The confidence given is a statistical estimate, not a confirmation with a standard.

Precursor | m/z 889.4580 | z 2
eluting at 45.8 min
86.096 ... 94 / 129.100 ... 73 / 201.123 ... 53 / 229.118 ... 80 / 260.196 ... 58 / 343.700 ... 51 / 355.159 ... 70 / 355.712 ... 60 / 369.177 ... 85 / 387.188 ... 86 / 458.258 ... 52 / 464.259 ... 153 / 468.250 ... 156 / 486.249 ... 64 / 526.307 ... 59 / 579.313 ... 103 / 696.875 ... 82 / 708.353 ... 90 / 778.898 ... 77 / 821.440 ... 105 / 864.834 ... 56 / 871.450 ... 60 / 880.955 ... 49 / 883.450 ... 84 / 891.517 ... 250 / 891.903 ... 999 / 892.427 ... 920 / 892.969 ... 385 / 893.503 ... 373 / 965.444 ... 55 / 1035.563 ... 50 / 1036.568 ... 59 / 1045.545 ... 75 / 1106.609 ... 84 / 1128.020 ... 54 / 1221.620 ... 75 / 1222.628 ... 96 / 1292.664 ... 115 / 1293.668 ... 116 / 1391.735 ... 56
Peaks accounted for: 260.196: y2 +LK | 579.313: y5 +DGF | 708.353: y6 +E | 821.440: y7 +L | 1035.563: y9 +TL | 1106.609: y10 +A | 1221.620: y11 +D | 1292.664: y12 +A | 1391.735: y13 +V | 229.118: b2 +LD | 387.188: b4 +GT | 486.249: b5 +V | 369.177: b4-H2O | 468.250: b5-H2O | 201.123: a2 | 458.258: a5 | 880.955: precursor-NH3^2+ | 86.096: imm L/I | 1036.568: y9 isotope | 1222.628: y11 isotope | 1293.668: y12 isotope
Best candidate: LDGTVADATLLEDGFLK [0.99]
Modified residues: none
Formula: C79H128N18O28
Calculated monoisotopic mass: 1776.9145 Da
Error: -7.4 ppm
Explained intensity: 30%
Order not fixed by the main ion series: L1-D2, G3-T4, T9-L10, D13-F15, L16-K17

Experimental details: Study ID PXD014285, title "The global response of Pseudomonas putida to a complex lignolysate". Sample: Pseudomonas putida KT2440. The sample: strain: KT2440; material: cell pellet; time: 10 hours. Digested with trypsin. What were the spectra measured on? 6550 iFunnel Q-TOF LC/MS.